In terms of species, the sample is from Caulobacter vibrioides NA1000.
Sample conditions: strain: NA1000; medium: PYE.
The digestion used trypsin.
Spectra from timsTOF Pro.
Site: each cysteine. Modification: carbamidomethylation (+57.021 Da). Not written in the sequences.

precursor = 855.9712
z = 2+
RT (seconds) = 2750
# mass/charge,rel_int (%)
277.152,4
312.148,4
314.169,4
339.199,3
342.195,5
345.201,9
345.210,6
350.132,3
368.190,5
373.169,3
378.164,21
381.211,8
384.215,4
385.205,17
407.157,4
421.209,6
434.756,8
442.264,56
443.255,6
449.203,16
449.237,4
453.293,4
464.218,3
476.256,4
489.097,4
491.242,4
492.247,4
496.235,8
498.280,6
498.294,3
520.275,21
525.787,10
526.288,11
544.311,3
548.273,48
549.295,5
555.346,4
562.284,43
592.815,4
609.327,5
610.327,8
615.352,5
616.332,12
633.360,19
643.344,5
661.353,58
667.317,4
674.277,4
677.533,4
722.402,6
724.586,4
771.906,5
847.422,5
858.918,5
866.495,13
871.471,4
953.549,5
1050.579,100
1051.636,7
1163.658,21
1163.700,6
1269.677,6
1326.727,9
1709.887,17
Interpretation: AVVDYLPSPVDIPPTK
Est. probability: 0.90
Other candidates: none
Modifications: none
Elemental formula: C80H127N17O24
Calculated mass: 1709.9240 Da
Precursor mass error: +2.3 ppm
Explained intensity: 62%
Protein's organism: Caulobacter vibrioides
Fragment assignments: YL internal 277.152; VVD internal 314.169; y3 345.210; VDY internal 378.164; PSPV internal 381.211; b4 385.205; y4 442.264; PSPVD internal 496.235; a5 520.275; y10^2 525.787; y10^2+i 526.288; b5 548.273; y5 555.346; a6 633.360; b6-18 643.344; b6 661.353; y8 866.495; y10 1050.579; y11 1163.658; b12 1269.677; y12 1326.727